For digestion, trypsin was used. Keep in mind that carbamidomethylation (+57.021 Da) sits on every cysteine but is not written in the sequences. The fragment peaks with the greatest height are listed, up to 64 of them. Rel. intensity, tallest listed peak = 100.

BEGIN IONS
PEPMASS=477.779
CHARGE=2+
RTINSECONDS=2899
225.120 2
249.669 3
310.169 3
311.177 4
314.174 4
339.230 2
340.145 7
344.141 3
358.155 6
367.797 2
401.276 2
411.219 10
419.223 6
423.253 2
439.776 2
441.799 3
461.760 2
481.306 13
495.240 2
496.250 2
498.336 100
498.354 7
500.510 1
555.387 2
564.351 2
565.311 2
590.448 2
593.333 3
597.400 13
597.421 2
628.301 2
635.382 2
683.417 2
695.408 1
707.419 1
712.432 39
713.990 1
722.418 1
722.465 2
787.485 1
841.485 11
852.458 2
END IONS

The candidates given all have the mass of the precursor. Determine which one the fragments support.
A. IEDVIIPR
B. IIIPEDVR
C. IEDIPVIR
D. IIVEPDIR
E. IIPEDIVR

The answer is A.

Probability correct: 90%
Annotation: y4 498.336, y6 712.432, y4-NH3 481.306, y5 597.400, y7 841.485, b3-H2O 340.145, b3 358.155, y4^2 249.669, int EDV 344.141, b2-H2O 225.120, y6-NH3 695.408